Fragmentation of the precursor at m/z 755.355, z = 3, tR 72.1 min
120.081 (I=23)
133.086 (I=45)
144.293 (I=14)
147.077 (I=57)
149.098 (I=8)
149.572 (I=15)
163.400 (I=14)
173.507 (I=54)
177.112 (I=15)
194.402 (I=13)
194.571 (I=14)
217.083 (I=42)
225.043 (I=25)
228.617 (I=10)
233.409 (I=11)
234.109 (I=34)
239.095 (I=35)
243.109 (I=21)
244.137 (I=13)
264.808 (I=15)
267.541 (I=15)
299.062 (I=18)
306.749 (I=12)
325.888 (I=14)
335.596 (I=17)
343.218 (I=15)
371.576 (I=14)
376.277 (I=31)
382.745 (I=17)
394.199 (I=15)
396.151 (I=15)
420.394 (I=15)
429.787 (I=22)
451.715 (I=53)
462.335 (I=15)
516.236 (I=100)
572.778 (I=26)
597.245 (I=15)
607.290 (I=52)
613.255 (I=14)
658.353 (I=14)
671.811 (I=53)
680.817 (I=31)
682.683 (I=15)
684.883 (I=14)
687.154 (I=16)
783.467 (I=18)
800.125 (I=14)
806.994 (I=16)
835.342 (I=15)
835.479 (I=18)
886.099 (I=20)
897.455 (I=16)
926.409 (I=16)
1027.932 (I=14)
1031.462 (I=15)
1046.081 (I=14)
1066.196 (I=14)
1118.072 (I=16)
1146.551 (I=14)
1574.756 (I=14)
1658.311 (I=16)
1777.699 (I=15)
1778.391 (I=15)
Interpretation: [+229.1629]-HSGFEDELSEVLENQSSQ
Confidence: 90%
Alternatives: none
Theoretical neutral mass: 2263.0443 Da
Intensity explained: 37%
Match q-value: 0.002
Protein match: Chromogranin-A (CHGA, P10645)
Neutral mass: 2263.043 Da
Termini: one end was not made by the enzyme
Stretches of unproven order: H1-F4, S9-E10, V11-S16
Identified fragments:
b7²⁺: 516.24
y1: 147.08
b10-H2O²⁺: 671.81
b6²⁺: 451.72
b9-H2O²⁺: 607.29
y2-NH3: 217.08
y2: 234.11
b10²⁺: 680.82
b8²⁺: 572.78
immonium F: 120.08
b7: 1031.46
b5²⁺: 394.20
b4: 658.35

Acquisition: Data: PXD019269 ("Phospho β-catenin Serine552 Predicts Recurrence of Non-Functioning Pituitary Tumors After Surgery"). organism=Homo sapiens. Sample conditions: material: pituitary tumour tissue; clinical group: non-functioning pituitary tumour; extract: TiO2 phosphopeptide enrichment; tmt channels: non-invasive/non-recurrent (126), invasive (127, 129), recurrent (130); fraction: bRPLC fraction 6. For digestion, trypsin was used. Fragmentation: HCD; instrument: LTQ Orbitrap.